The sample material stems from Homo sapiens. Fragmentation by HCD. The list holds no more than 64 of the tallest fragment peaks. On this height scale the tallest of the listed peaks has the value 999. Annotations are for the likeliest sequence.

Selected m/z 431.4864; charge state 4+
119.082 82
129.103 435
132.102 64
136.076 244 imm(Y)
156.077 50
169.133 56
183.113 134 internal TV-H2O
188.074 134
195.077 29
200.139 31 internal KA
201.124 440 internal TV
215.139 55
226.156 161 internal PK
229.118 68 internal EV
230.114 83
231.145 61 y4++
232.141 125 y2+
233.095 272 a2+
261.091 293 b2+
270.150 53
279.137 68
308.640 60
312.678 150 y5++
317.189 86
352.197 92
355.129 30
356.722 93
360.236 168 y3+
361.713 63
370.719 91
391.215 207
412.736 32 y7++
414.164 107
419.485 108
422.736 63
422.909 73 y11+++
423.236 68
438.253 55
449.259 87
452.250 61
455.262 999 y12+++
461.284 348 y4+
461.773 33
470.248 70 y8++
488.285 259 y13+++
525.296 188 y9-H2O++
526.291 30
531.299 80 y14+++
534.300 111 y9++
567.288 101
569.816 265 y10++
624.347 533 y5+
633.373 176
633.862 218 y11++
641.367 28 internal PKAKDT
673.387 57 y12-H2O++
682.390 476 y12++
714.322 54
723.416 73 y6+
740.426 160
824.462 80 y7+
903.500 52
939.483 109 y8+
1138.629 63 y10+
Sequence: MEVPKAKDTVYTKGR (99%)
Mass error: +1.8 ppm | Bonds covered: 13 of 14 | Organism: Homo sapiens